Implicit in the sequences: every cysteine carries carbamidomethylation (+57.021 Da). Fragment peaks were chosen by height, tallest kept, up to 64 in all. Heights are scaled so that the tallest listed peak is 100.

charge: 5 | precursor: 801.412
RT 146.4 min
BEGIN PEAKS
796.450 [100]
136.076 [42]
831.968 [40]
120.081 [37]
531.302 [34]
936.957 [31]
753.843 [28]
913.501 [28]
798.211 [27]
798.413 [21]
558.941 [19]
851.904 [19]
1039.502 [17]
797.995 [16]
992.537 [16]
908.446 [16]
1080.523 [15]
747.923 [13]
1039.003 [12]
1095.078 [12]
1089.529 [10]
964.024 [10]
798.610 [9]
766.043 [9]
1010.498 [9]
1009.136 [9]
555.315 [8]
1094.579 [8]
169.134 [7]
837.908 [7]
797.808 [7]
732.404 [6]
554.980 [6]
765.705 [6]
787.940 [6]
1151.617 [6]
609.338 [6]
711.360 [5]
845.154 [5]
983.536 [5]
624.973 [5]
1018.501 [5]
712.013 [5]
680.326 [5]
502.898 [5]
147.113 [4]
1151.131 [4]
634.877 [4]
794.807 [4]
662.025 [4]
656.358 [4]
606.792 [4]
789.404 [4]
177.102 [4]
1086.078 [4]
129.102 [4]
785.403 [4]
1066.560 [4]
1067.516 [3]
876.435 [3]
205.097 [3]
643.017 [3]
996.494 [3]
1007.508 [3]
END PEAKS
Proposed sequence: YQRVELNDGHFM[Oxidation]PVLGFGTYAPPEVPRNRAVEVTK
How sure: 0.90
Monoisotopic mass: 4002.0210 Da
Matched intensity: 75%
Taxon: Homo sapiens
Precursor neutral mass: 4002.024 Da
Peaks accounted for: 120.081 immonium F; 129.102 y1-18; 136.076 immonium Y; 147.113 y1; 177.102 internal-GF-28; 205.097 internal-GF; 502.898 b12(3+); 531.302 y14(3+); 554.980 y15(3+); 555.315 y15(3+) iso1; 606.792 b10(2+); 609.338 y16(3+); 624.973 b16(3+); 634.877 y11(2+); 643.017 y17(3+); 662.025 y18(3+); 680.326 b11(2+); 747.923 y13(2+); 753.843 b12(2+); 787.940 y14-17(2+); 796.450 y14(2+); 797.808 precursor-18(5+); 831.968 y15(2+); 851.904 b14(2+); 908.446 b15(2+); 913.501 y16(2+); 936.957 b16(2+); 964.024 y17(2+); 983.536 y18-18(2+); 992.537 y18(2+); 1010.498 b17(2+); 1018.501 b8; 1039.003 b18(2+); 1039.502 b18(2+) iso1; 1080.523 b19-18(2+); 1089.529 b19(2+); 1094.579 y20(2+); 1095.078 y20(2+) iso1; 1151.131 y21(2+)

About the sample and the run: The sample originates from Homo sapiens. The protease here was trypsin. The method of fragmentation was HCD.